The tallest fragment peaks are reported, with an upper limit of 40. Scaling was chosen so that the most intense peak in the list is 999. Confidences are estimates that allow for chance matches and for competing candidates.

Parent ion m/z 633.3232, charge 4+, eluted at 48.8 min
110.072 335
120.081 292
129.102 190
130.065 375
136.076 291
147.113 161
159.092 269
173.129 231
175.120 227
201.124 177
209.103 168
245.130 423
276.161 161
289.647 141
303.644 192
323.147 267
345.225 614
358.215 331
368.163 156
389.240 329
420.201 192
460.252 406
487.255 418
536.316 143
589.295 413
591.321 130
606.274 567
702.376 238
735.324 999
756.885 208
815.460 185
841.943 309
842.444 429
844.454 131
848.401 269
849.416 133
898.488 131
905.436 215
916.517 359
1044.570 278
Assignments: {"y1+ +R": 175.120, "y3+ +GL": 345.225, "y4+ +N[Deamidated]": 460.252, "y5+ +E": 589.295, "y6+ +I": 702.376, "y7+ +L": 815.460, "y8+ +T": 916.517, "y9+ +Q": 1044.570, "y10++ +H": 591.321, "y13++ +TET": 756.885, "y15++ +GL": 841.943, "y16++ +L": 898.488, "b2+ +HA": 209.103, "b4+ +GG": 323.147, "b5+ +P": 420.201, "b6+ +W": 606.274, "b6++": 303.644, "b7+ +E": 735.324, "b7++": 368.163, "b8+ +L": 848.401, "b9+ +G": 905.436, "b16-H2O++": 849.416, "immonium H": 110.072, "immonium W": 159.092, "y15++ 13C": 842.444}
Peptide: HAGGPWELGLTETHQTLIEN[Deamidated]GLR (0.99)
Modifications: deamidation on N20
Precursor error: +1.0 ppm
Cleavages seen: 17 of 22
Precursor neutral mass: 2529.264 Da

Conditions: Peptides were produced with trypsin as the protease. Fragmentation was carried out by HCD.